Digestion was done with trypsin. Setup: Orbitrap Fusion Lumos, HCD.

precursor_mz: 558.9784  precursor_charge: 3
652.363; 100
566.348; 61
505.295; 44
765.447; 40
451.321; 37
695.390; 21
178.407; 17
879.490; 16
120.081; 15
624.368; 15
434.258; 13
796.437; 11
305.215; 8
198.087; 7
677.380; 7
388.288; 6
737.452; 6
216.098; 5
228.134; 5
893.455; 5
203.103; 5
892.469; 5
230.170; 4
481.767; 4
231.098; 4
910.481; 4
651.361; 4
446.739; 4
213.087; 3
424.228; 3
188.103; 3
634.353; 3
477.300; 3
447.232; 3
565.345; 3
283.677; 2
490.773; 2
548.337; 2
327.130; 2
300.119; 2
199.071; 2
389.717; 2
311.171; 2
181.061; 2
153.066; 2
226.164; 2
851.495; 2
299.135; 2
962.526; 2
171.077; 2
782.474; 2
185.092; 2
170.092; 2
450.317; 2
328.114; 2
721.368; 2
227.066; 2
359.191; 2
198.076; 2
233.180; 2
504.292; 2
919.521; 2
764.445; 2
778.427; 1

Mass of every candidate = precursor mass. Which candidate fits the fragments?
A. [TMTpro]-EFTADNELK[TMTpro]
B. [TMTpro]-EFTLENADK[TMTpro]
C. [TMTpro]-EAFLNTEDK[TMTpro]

Answer C: [TMTpro]-EAFLNTEDK[TMTpro]. b and y ions matched in the spectrum: 3 for A, 5 for B and 12 for C.

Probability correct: 0.99
Fragment matches:
mz,ion
652.363,b3
566.348,y2
505.295,b2
765.447,b4
451.321,y1
695.390,y3
879.490,b5
120.081,imm. F
624.368,a3
434.258,b1
796.437,y4
305.215,cleaved tag
198.087,NT-H2O internal
677.380,y3-H2O
737.452,a4
216.098,NT internal
228.134,LN internal
893.455,y5-NH3
203.103,TE-CO internal
892.469,y5-H2O
231.098,TE internal
910.481,y5
446.739,y5-H2O++
213.087,TE-H2O internal
188.103,NT-CO internal
634.353,b3-H2O
477.300,a2
447.232,y5-NH3++
283.677,y2++
548.337,y2-H2O
389.717,y4-H2O++
226.164,y1++
851.495,a5
962.526,b6-H2O
778.427,y4-H2O